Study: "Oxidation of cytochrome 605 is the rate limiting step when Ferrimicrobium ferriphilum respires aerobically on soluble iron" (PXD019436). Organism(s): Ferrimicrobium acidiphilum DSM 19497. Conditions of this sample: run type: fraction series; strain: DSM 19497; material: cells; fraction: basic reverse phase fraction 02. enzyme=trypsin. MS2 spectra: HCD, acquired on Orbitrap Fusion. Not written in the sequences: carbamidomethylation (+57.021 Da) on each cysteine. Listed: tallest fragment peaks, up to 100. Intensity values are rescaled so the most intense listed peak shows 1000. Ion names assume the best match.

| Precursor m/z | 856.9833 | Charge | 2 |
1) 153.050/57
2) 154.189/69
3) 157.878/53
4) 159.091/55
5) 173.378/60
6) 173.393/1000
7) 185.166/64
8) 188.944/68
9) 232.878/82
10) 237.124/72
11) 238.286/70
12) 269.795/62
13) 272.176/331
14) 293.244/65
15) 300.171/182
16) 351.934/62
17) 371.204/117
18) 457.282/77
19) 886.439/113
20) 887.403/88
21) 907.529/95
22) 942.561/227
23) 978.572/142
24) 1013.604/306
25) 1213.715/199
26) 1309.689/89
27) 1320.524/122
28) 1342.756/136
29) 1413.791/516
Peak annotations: immonium W = 159.091; a2 = 272.176; b2 = 300.171; b3 = 371.204; y8 = 942.561; y9 = 1013.604; y11 = 1213.715; y12 = 1342.756; y13 = 1413.791
Best candidate: WIAESIALQQELIAK, 0.90
Formula: C79H129N19O23
Mass error: +0.7 ppm
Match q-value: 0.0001
Species: Ferrimicrobium acidiphilum
Measured neutral mass: 1711.952 Da
Stretches of unproven order: W1-I2, S5-I6, L8-K15